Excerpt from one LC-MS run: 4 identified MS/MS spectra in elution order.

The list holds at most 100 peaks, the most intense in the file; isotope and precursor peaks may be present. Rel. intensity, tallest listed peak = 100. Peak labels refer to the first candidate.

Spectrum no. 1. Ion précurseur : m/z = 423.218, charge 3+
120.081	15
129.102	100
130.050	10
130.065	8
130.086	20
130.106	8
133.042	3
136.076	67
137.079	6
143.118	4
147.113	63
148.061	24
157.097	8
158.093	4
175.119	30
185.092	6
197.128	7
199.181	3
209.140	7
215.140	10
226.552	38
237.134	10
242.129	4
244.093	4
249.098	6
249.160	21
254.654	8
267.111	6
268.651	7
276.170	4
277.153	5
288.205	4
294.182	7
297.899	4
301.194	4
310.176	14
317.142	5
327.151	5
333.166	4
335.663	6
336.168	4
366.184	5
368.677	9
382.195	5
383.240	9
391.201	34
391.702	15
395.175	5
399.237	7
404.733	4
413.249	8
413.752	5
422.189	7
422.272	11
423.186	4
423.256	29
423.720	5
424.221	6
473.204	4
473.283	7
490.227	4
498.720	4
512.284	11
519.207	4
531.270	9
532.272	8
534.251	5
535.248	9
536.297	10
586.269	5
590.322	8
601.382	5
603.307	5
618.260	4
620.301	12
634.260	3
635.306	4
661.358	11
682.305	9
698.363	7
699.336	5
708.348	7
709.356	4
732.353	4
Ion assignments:
158.093 → y(1)-NH3
175.119 → y(1)
268.651 → b(4)++
288.205 → y(2)
333.166 → b(5)++
399.237 → b(3)
536.297 → b(4)
603.307 → y(5)
732.353 → y(6)
Best hit: RIEHEADELR (prob. 0.90)

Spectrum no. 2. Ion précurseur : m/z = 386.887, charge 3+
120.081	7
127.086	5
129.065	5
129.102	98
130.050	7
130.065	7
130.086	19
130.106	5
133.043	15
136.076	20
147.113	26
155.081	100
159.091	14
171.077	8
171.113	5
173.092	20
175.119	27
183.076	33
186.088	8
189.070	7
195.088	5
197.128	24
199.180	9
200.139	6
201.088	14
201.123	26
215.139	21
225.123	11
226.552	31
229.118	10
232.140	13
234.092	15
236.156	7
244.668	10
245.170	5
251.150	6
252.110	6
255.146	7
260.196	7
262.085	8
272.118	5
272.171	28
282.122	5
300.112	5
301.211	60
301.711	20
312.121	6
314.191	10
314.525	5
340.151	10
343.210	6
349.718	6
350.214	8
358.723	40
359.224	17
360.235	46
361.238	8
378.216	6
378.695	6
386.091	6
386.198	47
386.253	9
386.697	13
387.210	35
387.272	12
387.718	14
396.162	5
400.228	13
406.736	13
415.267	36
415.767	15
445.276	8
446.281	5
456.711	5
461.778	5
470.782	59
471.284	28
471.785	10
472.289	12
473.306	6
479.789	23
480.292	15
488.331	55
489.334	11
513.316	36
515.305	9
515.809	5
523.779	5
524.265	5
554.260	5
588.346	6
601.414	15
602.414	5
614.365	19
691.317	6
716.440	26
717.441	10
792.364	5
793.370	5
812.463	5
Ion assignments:
129.102 → y(1)-H2O
130.086 → y(1)-NH3
147.113 → y(1)
173.092 → a(2)
183.076 → b(2)-H2O
201.088 → b(2)
236.156 → y(4)-NH3++
244.668 → y(4)++
245.170 → y(4)++ M+1
301.211 → y(5)++
301.711 → y(5)++ M+1
312.121 → b(3)-H2O
343.210 → y(3)-NH3
349.718 → y(6)-H2O++
350.214 → y(6)-NH3++
358.723 → y(6)++
359.224 → y(6)++ M+1
360.235 → y(3)
361.238 → y(3) M+1
415.267 → y(7)++
415.767 → y(7)++ M+1
470.782 → y(8)-H2O++
471.284 → y(8)-H2O++ M+1
471.785 → y(8)-H2O++ M+2
479.789 → y(8)++
480.292 → y(8)++ M+1
488.331 → y(4)
489.334 → y(4) M+1
515.305 → y(9)++
515.809 → y(9)++ M+1
601.414 → y(5)
602.414 → y(5) M+1
716.440 → y(6)
717.441 → y(6) M+1
Best hit: EAEIDIKGRK (prob. 0.99)

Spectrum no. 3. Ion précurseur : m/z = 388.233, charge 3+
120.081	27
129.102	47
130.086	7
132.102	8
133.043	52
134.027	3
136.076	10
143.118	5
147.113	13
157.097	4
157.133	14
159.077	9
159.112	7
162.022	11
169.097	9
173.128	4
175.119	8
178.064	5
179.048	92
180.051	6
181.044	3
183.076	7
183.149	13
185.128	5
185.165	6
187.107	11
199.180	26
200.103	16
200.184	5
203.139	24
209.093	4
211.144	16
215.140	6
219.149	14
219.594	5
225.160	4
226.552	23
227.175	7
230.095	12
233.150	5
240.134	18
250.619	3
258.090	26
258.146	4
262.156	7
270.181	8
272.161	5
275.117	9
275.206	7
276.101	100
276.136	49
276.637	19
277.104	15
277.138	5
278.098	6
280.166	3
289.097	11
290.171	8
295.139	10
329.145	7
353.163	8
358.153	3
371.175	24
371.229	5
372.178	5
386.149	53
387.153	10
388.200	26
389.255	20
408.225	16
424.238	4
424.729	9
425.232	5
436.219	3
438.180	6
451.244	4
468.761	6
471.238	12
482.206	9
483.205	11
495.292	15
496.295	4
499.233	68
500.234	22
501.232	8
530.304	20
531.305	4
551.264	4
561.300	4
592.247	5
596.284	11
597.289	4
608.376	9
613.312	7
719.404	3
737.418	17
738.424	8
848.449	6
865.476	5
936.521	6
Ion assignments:
129.102 → y(1)-H2O
130.086 → y(1)-NH3
136.076 → immonium Y
147.113 → y(1)
199.180 → a(2)
200.184 → a(2) M+1
227.175 → b(2)
275.206 → y(2)
424.238 → y(7)-H2O++
424.729 → y(7)-NH3++
425.232 → y(7)-NH3++ M+1
468.761 → y(8)++
495.292 → y(4)
496.295 → y(4) M+1
608.376 → y(5)
719.404 → y(6)-H2O
737.418 → y(6)
738.424 → y(6) M+1
848.449 → y(7)-NH3
865.476 → y(7)
936.521 → y(8)
Best hit: IIAQEIGYKK (prob. 0.90)

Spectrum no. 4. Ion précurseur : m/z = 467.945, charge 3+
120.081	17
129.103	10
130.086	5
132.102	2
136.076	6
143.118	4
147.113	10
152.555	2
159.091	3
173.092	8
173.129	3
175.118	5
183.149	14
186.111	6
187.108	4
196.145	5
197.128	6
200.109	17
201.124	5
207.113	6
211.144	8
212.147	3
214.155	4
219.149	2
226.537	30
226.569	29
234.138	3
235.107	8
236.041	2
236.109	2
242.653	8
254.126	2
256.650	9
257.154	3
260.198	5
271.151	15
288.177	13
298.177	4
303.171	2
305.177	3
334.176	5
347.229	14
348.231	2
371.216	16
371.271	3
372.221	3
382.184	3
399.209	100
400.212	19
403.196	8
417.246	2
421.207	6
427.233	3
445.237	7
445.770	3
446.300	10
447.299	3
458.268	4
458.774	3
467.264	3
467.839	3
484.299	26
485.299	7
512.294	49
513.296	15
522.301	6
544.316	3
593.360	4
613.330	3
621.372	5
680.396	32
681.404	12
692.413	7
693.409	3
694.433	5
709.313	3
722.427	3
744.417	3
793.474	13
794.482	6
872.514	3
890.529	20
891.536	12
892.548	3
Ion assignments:
120.081 → immonium F
129.103 → y(1)-H2O
130.086 → y(1)-NH3
147.113 → y(1)
173.129 → int(LS-CO)
183.149 → int(LP-CO)
187.108 → int(VS)
200.109 → b(3)++
201.124 → int(LS)
207.113 → int(SF-CO)
211.144 → int(LP)
235.107 → int(SF)
236.109 → int(SF) M+1
254.126 → b(2)-NH3
256.650 → b(4)++
257.154 → b(4)++ M+1
260.198 → y(2)
271.151 → b(2)
288.177 → y(5)-H2O++
298.177 → int(PLS)
305.177 → b(5)++
334.176 → int(SFV)
347.229 → y(3)
348.231 → y(3) M+1
371.216 → a(3)
372.221 → a(3) M+1
382.184 → b(3)-NH3
399.209 → b(3)
400.212 → b(3) M+1
421.207 → int(SFVS)
445.770 → y(8)++
446.300 → y(4)
484.299 → a(4)
485.299 → a(4) M+1
512.294 → b(4)
513.296 → b(4) M+1
544.316 → int(PLSFV)
593.360 → y(5)
680.396 → y(6)
681.404 → y(6) M+1
694.433 → a(6)
722.427 → b(6)
793.474 → y(7)
794.482 → y(7) M+1
872.514 → y(8)-H2O
890.529 → y(8)
891.536 → y(8) M+1
Best hit: RNQLPLSFVSIK (prob. 0.99)

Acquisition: Sample species: Fervidobacterium pennivorans DSM 9078. The study asks which enzymes the thermophilic anaerobe Fervidobacterium pennivorans DSM 9078 uses to degrade chicken feather keratin. Cells were grown with feather or glucose as the sole carbon source, and both the cellular proteome and the exoproteome were analysed by label-free shotgun proteomics. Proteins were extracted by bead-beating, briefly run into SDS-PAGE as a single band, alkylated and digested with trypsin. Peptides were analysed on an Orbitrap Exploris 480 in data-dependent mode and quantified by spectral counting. Experimental condition: strain: DSM 9078; genome: CP003260. Proteolysis: trypsin. Acquisition instrument: Orbitrap Exploris 480.